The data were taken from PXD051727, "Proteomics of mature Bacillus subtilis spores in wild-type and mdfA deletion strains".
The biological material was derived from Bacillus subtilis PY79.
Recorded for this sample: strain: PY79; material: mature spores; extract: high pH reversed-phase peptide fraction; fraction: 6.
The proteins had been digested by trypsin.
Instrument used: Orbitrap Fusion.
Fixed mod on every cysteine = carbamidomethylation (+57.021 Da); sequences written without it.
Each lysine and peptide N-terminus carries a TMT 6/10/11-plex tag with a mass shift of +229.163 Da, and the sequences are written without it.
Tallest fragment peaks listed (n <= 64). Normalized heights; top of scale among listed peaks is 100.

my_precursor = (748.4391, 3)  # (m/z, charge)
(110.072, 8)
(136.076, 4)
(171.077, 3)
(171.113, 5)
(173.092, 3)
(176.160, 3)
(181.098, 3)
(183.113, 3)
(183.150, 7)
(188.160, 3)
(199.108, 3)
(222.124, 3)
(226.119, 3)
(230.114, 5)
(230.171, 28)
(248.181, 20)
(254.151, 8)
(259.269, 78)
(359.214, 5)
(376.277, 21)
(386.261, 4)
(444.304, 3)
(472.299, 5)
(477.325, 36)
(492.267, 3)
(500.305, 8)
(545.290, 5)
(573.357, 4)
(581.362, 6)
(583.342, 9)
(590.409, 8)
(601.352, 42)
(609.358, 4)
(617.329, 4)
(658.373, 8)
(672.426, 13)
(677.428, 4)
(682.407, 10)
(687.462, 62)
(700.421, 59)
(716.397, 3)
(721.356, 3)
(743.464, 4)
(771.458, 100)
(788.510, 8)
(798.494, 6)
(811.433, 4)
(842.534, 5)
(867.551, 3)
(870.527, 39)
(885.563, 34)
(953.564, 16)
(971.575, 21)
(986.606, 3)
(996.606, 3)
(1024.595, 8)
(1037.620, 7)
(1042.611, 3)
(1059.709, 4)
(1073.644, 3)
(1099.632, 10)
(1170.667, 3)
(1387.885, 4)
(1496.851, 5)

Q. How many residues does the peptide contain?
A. Its length is 19 residues.

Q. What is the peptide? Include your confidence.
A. {"GVNTVAVTAGASTPTPITK": "very strong"}

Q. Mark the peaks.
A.
171.113,internal VA
173.092,internal TA
181.098,internal TP-H2O
199.108,internal TP
230.114,internal TAG
230.171,whole tag
376.277,y1
386.261,b2
477.325,y2
500.305,b3
573.357,a4
583.342,b4-H2O
590.409,y3
601.352,b4
672.426,a5
682.407,b5-H2O
687.462,y4
700.421,b5
743.464,a6
771.458,b6
788.510,y5
842.534,a7
867.551,y6-H2O
870.527,b7
885.563,y6
953.564,b8-H2O
971.575,b8
986.606,y7
1024.595,b9-H2O
1042.611,b9
1073.644,y8
1099.632,b10
1170.667,b11

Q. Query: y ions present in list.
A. y1, y2, y3, y4, y5, y6, y7 and y8.

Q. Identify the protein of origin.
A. 4-hydroxy-3-methylbut-2-enyl diphosphate reductase (ispH, P54473), residues 260 to 278.

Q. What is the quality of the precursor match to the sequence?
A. Calculation gives m/z 748.4386, hence an error of +0.7 ppm.